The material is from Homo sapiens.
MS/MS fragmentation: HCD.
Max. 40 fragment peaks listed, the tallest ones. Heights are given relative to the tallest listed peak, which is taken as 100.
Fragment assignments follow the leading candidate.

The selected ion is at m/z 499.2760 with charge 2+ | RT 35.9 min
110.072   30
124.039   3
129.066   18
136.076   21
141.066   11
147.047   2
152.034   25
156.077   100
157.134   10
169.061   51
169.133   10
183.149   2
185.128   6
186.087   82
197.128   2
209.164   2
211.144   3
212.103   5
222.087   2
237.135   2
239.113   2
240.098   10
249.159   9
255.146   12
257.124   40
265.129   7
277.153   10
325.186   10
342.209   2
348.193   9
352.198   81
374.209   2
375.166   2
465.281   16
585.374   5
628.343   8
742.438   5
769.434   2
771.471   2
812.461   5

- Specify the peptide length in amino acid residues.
  The peptide is 9 residues long.

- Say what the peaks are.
  156.077: y1 | 255.146: y2 | 352.198: y3 | 465.281: y4 | 628.343: y5 | 812.461: y7 | 186.087: b2 | 257.124: b3 | 237.135: y2-H2O | 169.061: b2-NH3 | 239.113: b3-H2O | 240.098: b3-NH3 | 157.134: AL-CO internal | 169.133: PV-CO internal | 183.149: LP-CO internal | 185.128: AL internal | 197.128: PV internal | 211.144: LP internal | 249.159: LY-CO internal | 277.153: LY internal | 348.193: ALY internal | 374.209: YLP internal | 110.072: immonium H | 136.076: immonium Y

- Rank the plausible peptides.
  GQALYLPVH
Confidence in the match: firm, 99%

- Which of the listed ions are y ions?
  y1, y2, y3, y4, y5 and y7.

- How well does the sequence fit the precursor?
  The deviation from the calculated m/z of 499.2769 is -1.8 ppm.